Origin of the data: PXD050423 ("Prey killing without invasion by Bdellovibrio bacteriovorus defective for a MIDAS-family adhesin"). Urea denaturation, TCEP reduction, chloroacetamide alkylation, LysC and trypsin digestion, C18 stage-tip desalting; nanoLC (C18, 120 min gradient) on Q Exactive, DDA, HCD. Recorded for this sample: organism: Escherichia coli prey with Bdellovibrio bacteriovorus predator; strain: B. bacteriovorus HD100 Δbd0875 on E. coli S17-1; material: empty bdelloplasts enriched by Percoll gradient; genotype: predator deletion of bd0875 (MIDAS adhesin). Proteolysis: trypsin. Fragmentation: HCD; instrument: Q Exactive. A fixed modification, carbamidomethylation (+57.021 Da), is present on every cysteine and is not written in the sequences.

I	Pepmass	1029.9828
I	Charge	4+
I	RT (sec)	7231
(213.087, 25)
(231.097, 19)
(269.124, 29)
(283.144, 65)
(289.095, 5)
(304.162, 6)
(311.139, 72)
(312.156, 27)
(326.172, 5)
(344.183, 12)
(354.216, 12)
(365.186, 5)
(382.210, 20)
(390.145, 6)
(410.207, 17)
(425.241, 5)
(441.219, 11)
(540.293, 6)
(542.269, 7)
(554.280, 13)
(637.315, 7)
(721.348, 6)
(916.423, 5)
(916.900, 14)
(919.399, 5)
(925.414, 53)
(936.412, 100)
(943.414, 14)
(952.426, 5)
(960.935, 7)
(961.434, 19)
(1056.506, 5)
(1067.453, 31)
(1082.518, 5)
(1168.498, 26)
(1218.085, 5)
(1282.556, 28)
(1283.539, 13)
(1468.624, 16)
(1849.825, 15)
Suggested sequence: YFVPDVLETCQLSMGLTELAPGNLWNTMPCHTHER (confidence 0.90)
Molecular formula: C180H274N48O55S4
Intensity explained: 82%
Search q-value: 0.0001
Peak annotations: 304.162 y2 | 441.219 y3 | 542.269 y4 | 936.412 y7 | 1067.453 y8 | 1168.498 y9 | 1468.624 y11 | 1849.825 y15 | 925.414 y15++ | 960.935 y16++ | 311.139 b2 | 410.207 b3 | 916.900 y15-NH3++ | 952.426 y16-NH3++ | 283.144 a2 | 382.210 a3 | 213.087 internal PD | 231.097 internal ET | 269.124 internal PGN | 289.095 internal CQ | 312.156 internal VPD | 326.172 internal LET-H2O | 344.183 internal LET | 390.145 internal TCQ | 425.241 internal PDVL | 554.280 internal PDVLE